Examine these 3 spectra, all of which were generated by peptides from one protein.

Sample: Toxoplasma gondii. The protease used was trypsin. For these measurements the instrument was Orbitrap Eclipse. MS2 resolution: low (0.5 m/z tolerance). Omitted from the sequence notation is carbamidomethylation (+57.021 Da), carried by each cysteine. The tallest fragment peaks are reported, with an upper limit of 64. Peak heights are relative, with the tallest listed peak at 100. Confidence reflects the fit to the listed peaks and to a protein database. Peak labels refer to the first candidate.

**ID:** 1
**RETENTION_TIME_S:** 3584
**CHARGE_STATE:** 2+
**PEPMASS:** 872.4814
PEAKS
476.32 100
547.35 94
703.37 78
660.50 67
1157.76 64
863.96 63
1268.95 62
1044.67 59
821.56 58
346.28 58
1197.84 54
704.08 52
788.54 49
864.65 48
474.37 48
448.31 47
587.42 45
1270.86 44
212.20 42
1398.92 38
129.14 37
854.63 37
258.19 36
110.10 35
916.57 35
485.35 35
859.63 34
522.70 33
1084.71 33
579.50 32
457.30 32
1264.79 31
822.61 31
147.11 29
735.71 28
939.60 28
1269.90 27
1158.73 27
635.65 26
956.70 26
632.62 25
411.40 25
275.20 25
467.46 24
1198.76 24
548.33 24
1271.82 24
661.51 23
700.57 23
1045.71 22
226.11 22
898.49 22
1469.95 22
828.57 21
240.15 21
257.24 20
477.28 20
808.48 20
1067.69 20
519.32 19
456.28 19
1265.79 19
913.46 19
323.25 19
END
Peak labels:
110.10: immonium H
129.14: y1-H2O
147.11: y1
212.20: a2
240.15: b2
257.24: y2-H2O
275.20: y2
346.28: y3
448.31: a4
474.37: y4
476.32: b4
477.28: b4 isotope
519.32: a5
547.35: b5
548.33: b5 isotope
579.50: b10²⁺
587.42: y5
632.62: a6
660.50: b6
661.51: b6 isotope
700.57: y6
735.71: b13²⁺
788.54: b7
828.57: y7
863.96: precursor-H2O²⁺
898.49: b8-H2O
916.57: b8
939.60: y8-NH3
956.70: y8
1044.67: b9
1045.71: b9 isotope
1067.69: y9-NH3
1084.71: y9
1157.76: b10
1158.73: b10 isotope
1197.84: y10
1198.76: y10 isotope
1268.95: y11
1269.90: y11 isotope
1270.86: b11
1271.82: b11 isotope
1398.92: b12
1469.95: b13
Peptide candidates:
#1 (-17.03)-QQVHALQQQLLQAQK | 99%

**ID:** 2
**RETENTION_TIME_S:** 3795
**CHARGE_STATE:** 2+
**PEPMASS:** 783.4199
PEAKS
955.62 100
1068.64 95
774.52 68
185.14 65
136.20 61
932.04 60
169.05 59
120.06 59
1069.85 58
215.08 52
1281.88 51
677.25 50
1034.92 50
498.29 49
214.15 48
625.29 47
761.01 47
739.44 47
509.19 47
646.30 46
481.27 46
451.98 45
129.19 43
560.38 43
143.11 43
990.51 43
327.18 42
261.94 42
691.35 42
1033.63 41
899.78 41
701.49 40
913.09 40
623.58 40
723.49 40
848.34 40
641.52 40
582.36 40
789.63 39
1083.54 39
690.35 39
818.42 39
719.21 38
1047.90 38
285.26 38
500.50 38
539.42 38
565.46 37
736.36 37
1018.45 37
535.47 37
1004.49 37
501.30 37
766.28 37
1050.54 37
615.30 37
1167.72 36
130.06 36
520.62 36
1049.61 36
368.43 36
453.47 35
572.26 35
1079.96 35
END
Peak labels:
129.19: y1-H2O
143.11: b2
214.15: b3
285.26: b4
481.27: b6-NH3
498.29: b6
615.30: y5
641.52: y11²⁺
774.52: precursor-H2O²⁺
955.62: y8
1068.64: y9
1167.72: y10
1281.88: y11
Peptide candidates:
#1 AAAANVINLLDHTDK | 99%

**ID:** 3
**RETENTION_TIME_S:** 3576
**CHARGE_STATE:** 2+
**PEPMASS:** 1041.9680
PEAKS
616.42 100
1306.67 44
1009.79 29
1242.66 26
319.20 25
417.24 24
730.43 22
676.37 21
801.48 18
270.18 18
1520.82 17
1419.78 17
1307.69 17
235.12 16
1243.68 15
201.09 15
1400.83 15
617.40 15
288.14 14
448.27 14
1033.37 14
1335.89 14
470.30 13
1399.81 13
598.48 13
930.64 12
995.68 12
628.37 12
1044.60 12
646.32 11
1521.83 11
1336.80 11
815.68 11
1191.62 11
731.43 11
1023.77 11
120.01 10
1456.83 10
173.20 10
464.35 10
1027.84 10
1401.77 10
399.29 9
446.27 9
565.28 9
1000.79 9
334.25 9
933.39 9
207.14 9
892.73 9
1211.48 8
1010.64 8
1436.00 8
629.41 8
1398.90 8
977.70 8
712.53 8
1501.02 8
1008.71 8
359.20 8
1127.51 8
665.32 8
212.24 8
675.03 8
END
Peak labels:
120.01: immonium F
173.20: a2
201.09: b2
270.18: b3-H2O
288.14: b3
319.20: y3
417.24: b4-H2O
448.27: y4
616.42: y6
617.40: y6 isotope
646.32: b6-H2O
712.53: y7-H2O
730.43: y7
731.43: y7 isotope
801.48: y8
892.73: b8
930.64: y9
1033.37: precursor-H2O²⁺
1044.60: y10
1191.62: y11
1306.67: y12
1307.69: y12 isotope
1419.78: y13
1520.82: y14
1521.83: y14 isotope
Peptide candidates:
#1 SLSFQTIDM(+15.99)NEANPAEGDK | 99%

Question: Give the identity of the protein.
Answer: Pre-mRNA-processing factor 19 (TGME49_320210, A0A125YIX7).

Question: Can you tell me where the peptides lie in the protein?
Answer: QQVHALQQQLLQAQK (130-144), SLSFQTIDMNEANPAEGDK (415-433), AAAANVINLLDHTDK (468-482).

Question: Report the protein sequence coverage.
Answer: The coverage comes to 49 of 515 residues, or 10%.